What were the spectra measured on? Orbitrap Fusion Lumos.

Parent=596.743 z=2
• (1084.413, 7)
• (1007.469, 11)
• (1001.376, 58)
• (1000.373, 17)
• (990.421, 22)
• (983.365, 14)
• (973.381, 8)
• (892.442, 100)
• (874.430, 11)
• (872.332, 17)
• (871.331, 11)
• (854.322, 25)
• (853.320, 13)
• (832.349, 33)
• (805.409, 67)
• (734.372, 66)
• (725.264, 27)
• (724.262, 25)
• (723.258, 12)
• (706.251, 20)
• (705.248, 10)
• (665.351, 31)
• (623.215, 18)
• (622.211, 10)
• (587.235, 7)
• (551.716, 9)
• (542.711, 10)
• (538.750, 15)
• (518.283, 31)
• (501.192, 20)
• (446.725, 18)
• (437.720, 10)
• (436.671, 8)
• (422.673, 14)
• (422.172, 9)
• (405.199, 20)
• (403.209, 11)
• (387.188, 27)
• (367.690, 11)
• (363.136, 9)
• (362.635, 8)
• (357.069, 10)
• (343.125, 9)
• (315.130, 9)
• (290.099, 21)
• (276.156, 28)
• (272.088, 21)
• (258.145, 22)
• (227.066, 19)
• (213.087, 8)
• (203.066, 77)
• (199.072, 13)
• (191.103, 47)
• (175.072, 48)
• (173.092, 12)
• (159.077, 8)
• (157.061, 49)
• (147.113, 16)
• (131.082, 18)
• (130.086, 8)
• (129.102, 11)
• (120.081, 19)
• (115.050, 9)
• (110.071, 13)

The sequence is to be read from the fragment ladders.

From precursor m/z 596.743 and charge 2+, the neutral mass comes to 1191.471 Da.

Here is the y series, read from the C-terminus and starting from water plus a proton (19.018):
y1 147.113: +128.095 = K
y2 276.156: +129.043 = E
y3 405.199: +129.043 = E
y4 518.283: +113.084 = L/I
y5 665.351: +147.068 = F
y6 832.349: +166.998 = S(+79.97)
y8 990.421: +158.072 = a gap (could be A + S, or G + T, in either order)
End of the y ladder to MH+: 202.06 = a gap (could be A + M, or D + S, in either order)

b series read N-terminus first; origin at a proton (1.007):
b2 203.066: +202.059 = a gap (could be A + M, or D + S, in either order)
b3 290.099: +87.033 = S

Across the two ladders, b 290.099 to the complement of y 832.349: 71.04 = A

These steps get as far as [202.059 Da]SAS[Phospho]FLEEK, leaving the gaps open. L stands for leucine or isoleucine, which have the same mass.

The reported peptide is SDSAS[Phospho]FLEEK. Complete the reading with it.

202.059: SD, 202.059 by calculation
The peptide's calculated mass is 1191.470 Da.

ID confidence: firm, 99%
Fragment annotation: {"y1": 147.113, "y2": 276.156, "y3": 405.199, "y4": 518.283, "y5": 665.351, "y6": 832.349, "y8": 990.421, "b2": 203.066, "b3": 290.099, "y1-H2O": 129.102, "y1-NH3": 130.086, "y2-H2O": 258.145, "y3-H2O": 387.188, "y6-H3PO4": 734.372, "y6-H3PO4 2+": 367.690, "y7-H3PO4": 805.409, "y7-H3PO4 2+": 403.209, "y8-H3PO4": 892.442, "y8-H3PO4 2+": 446.725, "y9-H3PO4": 1007.469, "b3-H2O": 272.088, "b4-H2O": 343.125, "a2": 175.072, "internal SA-CO": 131.082, "internal SA": 159.077, "imm(F)": 120.081}